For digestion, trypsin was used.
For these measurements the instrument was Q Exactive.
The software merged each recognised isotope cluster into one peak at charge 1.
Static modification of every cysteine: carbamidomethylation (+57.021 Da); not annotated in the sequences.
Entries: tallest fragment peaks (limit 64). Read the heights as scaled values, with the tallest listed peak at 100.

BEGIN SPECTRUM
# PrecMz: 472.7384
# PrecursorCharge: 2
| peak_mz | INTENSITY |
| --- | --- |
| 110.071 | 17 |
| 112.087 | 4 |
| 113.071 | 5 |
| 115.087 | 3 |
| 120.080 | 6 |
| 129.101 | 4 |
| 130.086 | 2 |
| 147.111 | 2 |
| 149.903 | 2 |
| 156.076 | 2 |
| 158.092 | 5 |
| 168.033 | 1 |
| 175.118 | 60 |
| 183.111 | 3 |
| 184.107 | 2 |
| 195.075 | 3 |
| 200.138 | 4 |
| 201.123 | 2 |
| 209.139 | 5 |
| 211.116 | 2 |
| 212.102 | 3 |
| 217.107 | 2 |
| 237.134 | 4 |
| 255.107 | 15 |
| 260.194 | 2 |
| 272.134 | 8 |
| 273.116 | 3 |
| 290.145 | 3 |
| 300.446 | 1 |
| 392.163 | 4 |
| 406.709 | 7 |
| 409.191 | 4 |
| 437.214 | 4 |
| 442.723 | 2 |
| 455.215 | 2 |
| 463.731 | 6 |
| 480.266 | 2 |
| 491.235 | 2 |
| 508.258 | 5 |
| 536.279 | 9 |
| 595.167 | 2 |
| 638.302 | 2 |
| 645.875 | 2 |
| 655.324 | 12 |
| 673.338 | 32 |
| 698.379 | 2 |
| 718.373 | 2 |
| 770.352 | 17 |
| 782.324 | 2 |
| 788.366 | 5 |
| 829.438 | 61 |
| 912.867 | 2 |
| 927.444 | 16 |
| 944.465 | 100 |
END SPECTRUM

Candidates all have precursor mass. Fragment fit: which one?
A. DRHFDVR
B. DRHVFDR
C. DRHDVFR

Answer: B

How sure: firm, 99%
Labelled peaks: {"110.071": "imm. H", "112.087": "imm. R-17", "120.080": "imm. F", "158.092": "y1-17", "175.118": "y1", "209.139": "HV-28 internal", "237.134": "HV internal", "255.107": "b2-17", "272.134": "b2", "273.116": "y2-17", "290.145": "y2", "392.163": "b3-17", "406.709": "y6-17^2", "409.191": "b3", "437.214": "y3", "463.731": "parent-18^2", "480.266": "a4", "491.235": "b4-17", "508.258": "b4", "536.279": "y4", "638.302": "b5-17", "655.324": "b5", "673.338": "y5", "770.352": "b6", "829.438": "y6", "944.465": "parent"}